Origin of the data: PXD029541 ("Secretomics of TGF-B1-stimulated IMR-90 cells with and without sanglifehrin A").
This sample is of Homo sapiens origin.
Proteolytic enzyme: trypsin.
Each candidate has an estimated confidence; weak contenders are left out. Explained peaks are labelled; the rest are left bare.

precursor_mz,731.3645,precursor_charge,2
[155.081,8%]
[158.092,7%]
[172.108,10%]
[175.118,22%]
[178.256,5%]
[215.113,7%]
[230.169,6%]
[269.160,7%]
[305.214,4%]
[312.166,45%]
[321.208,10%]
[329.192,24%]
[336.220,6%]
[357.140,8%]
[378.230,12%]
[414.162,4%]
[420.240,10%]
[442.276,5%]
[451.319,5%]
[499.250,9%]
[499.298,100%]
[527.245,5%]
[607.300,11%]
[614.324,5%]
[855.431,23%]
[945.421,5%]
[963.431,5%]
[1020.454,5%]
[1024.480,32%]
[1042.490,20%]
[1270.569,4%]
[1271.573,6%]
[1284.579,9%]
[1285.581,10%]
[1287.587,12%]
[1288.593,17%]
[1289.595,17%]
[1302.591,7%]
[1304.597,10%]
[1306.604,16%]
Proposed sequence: no peptide assigned